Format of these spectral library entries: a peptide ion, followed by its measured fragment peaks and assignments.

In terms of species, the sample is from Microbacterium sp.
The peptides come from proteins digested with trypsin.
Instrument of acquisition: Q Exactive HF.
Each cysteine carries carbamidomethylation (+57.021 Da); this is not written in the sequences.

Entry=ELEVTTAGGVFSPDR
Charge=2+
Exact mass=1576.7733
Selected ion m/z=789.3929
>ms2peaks
Mz 120.081 Int 16 [imm. F]
Mz 129.102 Int 40
Mz 136.076 Int 10
Mz 171.112 Int 12
Mz 175.119 Int 55 [y1]
Mz 197.128 Int 32
Mz 199.108 Int 10
Mz 201.125 Int 14 [internal VT]
Mz 215.139 Int 60 [a2]
Mz 217.082 Int 39
Mz 225.123 Int 31 [b2-H2O]
Mz 232.140 Int 47
Mz 243.108 Int 11
Mz 243.134 Int 33 [b2]
Mz 354.165 Int 16 [b3-H2O]
Mz 372.177 Int 34 [b3]
Mz 557.305 Int 38
Mz 798.449 Int 10
Mz 834.412 Int 67 [y8]
Mz 905.452 Int 42 [y9]
Mz 1006.489 Int 42 [y10]
Mz 1107.548 Int 100 [y11]
Mz 1206.609 Int 36 [y12]
//
Est. probability: 0.99